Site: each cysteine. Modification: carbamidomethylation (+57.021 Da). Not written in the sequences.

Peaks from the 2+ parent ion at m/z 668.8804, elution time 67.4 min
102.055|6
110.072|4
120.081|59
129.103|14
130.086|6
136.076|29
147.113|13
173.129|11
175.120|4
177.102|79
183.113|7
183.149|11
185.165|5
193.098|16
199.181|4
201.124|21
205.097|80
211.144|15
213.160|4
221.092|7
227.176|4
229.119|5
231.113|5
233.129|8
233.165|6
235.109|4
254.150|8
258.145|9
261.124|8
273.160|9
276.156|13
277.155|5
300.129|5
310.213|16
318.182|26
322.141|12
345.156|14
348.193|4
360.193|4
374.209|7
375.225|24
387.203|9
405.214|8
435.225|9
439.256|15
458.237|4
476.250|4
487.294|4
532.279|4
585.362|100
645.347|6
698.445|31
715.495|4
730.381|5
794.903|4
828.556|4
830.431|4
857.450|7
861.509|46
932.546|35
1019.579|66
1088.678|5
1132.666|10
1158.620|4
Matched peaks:
m/z 147.113: y1
m/z 276.156: y2
m/z 375.225: y3
m/z 585.362: y5
m/z 698.445: y6
m/z 861.509: y7
m/z 932.546: y8
m/z 1019.579: y9
m/z 1132.666: y10
m/z 205.097: b2
m/z 318.182: b3
m/z 405.214: b4
m/z 476.250: b5
m/z 129.103: y1-H2O
m/z 130.086: y1-NH3
m/z 258.145: y2-H2O
m/z 387.203: b4-H2O
m/z 458.237: b5-H2O
m/z 177.102: a2
m/z 173.129: internal LS-CO
m/z 183.113: internal LS-H2O
m/z 183.149: internal LP-CO
m/z 185.165: internal IV-CO
m/z 201.124: internal LS
m/z 211.144: internal LP
m/z 213.160: internal IV
m/z 229.119: internal VE
m/z 235.109: internal AY
m/z 277.155: internal YL
m/z 310.213: internal PIV
m/z 322.141: internal SAY
m/z 348.193: internal FLS
m/z 374.209: internal YLP
m/z 435.225: internal LSAY
m/z 439.256: internal PIVE
m/z 487.294: internal YLPI
m/z 102.055: imm E
m/z 120.081: imm F
m/z 136.076: imm Y
Peptide candidates:
1. GFLSAYLPIVEK (prob. 99%)
Mods: none; Formula: C65H101N13O17; Monoisotopic mass: 1335.7438 Da; Precursor mass error: +1.8 ppm; Bonds covered: 9 of 11; Source protein: Oxygen-dependent coproporphyrinogen-III oxidase (hemF, Q7N6Z9); Residues: 210-221; Protein's organism: Photorhabdus laumondii; Stretches of unproven order: G1-F2, P8-I9

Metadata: The specimen is from Photorhabdus laumondii. Digested with trypsin. Which instrument? Q Exactive.